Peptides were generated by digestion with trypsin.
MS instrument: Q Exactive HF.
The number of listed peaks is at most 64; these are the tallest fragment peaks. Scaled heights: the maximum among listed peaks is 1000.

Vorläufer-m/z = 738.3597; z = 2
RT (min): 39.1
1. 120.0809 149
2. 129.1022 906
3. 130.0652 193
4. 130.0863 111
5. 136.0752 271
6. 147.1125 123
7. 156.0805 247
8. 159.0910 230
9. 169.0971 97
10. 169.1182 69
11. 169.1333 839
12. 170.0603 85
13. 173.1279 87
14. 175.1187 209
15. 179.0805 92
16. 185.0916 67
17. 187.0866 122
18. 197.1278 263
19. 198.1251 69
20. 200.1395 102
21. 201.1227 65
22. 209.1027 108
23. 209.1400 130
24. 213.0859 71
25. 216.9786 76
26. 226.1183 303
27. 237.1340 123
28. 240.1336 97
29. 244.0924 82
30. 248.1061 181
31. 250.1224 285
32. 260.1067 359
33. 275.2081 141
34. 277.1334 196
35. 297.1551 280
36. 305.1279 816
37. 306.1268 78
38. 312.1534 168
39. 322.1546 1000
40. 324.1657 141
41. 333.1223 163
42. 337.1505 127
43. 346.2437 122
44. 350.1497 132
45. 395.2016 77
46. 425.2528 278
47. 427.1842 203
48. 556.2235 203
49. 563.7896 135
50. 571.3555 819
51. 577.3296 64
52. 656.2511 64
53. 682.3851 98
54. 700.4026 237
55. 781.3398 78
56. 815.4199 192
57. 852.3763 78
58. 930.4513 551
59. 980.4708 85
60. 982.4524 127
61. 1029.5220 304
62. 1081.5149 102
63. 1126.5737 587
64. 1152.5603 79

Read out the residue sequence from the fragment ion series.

The neutral mass is 1474.705 Da for the 2+ precursor at m/z 738.3597.

With water plus a proton (19.018) as the starting point, the y ladder from the C-terminus reads:
y1 147.1125: +128.0947 = K
y2 275.2081: +128.0956 = K
y3 346.2437: +71.0356 = A
y5 571.3555: +225.1118 = maybe P + Q; order not shown
y6 700.4026: +129.0471 = E
y7 815.4199: +115.0173 = D
y8 930.4513: +115.0314 = D
y9 1029.5220: +99.0707 = V
y10 1126.5737: +97.0517 = P
MH+ minus the last y ion: 349.14 = maybe W + Y; order not shown

That gives (349.14 Da)PVDDE(225.1118 Da)AKK; these steps do not settle the rest.

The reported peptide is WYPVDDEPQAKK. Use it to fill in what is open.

- WY: calculated 349.143, observed 349.14
- PQ: calculated 225.111, observed 225.1118
Total: 1474.709 Da calculated, 1474.705 Da from the precursor.

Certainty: 0.99
Peak identities: y1-H2O (129.10), y1-NH3 (130.09), Y immonium (136.08), y1 (147.11), W immonium (159.09), y2 (275.21), int. PQA (297.16), int. PVD (312.15), a2 (322.15), y3 (346.24), b2 (350.15), int. PQAK (425.25), int. PVDD (427.18), int. PVDDE (556.22), y10++ (563.79), y5 (571.36), y6-H2O (682.39), y6 (700.40), y7 (815.42), y8 (930.45), y9 (1029.52), y10 (1126.57)